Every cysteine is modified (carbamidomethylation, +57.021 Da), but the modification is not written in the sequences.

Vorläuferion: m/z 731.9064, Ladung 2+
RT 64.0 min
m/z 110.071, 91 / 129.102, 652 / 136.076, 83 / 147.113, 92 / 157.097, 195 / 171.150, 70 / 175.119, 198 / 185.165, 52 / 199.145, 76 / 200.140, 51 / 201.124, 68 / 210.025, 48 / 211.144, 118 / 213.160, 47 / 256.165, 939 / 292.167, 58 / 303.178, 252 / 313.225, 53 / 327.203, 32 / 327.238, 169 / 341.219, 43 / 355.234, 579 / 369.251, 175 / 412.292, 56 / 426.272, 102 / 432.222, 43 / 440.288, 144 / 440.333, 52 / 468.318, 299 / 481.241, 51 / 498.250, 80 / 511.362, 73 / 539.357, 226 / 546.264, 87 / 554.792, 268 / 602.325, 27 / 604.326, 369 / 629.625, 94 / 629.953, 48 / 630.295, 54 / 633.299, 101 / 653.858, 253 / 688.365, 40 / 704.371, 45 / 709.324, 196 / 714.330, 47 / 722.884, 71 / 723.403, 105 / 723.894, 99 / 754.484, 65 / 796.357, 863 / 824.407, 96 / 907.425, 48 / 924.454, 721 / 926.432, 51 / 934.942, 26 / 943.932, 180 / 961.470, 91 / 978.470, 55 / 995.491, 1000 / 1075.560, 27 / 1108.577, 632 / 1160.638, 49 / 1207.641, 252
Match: GVVVLAKSYNEQR, 99%
Modifications: none
Backbone bonds with an ion: 11 of 12
Fragment ions:
m/z 110.071, 91 [?] / 129.102, 652 [a2] / 136.076, 83 [imm. Y] / 147.113, 92 [?] / 157.097, 195 [b2] / 171.150, 70 [VV-CO internal] / 175.119, 198 [y1] / 185.165, 52 [VL-CO internal] / 199.145, 76 [VV internal] / 200.140, 51 [AK internal] / 201.124, 68 [?] / 210.025, 48 [?] / 211.144, 118 [?] / 213.160, 47 [VL internal] / 256.165, 939 [b3] / 292.167, 58 [?] / 303.178, 252 [y2] / 313.225, 53 [LAK internal] / 327.203, 32 [?] / 327.238, 169 [a4] / 341.219, 43 [?] / 355.234, 579 [b4] / 369.251, 175 [?] / 412.292, 56 [VLAK internal] / 426.272, 102 [?] / 432.222, 43 [y3] / 440.288, 144 [?] / 440.333, 52 [?] / 468.318, 299 [b5] / 481.241, 51 [?] / 498.250, 80 [y8++] / 511.362, 73 [a6] / 539.357, 226 [b6] / 546.264, 87 [y4] / 554.792, 268 [y9++] / 602.325, 27 [?] / 604.326, 369 [y10++] / 629.625, 94 [?] / 629.953, 48 [?] / 630.295, 54 [?] / 633.299, 101 [?] / 653.858, 253 [y11++] / 688.365, 40 [?] / 704.371, 45 [?] / 709.324, 196 [y5] / 714.330, 47 [?] / 722.884, 71 [?] / 723.403, 105 [?] / 723.894, 99 [?] / 754.484, 65 [b8] / 796.357, 863 [y6] / 824.407, 96 [?] / 907.425, 48 [y7-NH3] / 924.454, 721 [y7] / 926.432, 51 [?] / 934.942, 26 [?] / 943.932, 180 [?] / 961.470, 91 [?] / 978.470, 55 [y8-NH3] / 995.491, 1000 [y8] / 1075.560, 27 [?] / 1108.577, 632 [y9] / 1160.638, 49 [b11] / 1207.641, 252 [y10]

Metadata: Sample: Homo sapiens. The sample: material: glioblastoma cell line cells. The fragmentation method was HCD.